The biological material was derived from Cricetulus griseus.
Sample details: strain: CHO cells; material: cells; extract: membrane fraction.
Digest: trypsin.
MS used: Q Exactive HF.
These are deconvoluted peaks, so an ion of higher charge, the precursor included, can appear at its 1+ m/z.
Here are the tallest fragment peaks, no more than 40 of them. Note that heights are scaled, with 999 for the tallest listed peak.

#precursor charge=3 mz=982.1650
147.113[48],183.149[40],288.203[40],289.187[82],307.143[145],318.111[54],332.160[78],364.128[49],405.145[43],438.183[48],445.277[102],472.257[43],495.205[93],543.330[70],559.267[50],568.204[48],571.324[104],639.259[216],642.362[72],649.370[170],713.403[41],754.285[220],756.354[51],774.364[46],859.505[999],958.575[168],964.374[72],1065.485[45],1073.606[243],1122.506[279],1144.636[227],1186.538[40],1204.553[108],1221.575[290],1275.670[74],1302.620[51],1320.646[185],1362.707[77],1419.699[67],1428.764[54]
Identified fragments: 147.113 -> y1 +K, 289.187 -> y3 +AA, 445.277 -> y5 +GV, 649.370 -> y7 +GF, 859.505 -> y9 +PL, 958.575 -> y10 +V, 1073.606 -> y11 +D, 1144.636 -> y12 +A, 1275.670 -> y13 +M, 1362.707 -> y14 +S, 559.267 -> b5, 774.364 -> b7 +SQ, 1065.485 -> b9 +YQ, 1122.506 -> b10 +G, 1221.575 -> b11 +V, 1320.646 -> b12 +V, 1419.699 -> b13 +V, 756.354 -> b7-H2O, 1204.553 -> b11-NH3, 318.111 -> int. MAD, 405.145 -> int. SMAD, 472.257 -> int. PLGFG, 571.324 -> int. PLGFGV
Match: ITENTSQYQGVVVYSMADVPLGFGVAAK
Probability: 0.99
Alternatives: none found
Modified residues: none
Precursor error: +1.5 ppm
Share of listed intensity explained: 72%
Bond coverage: 17 of 27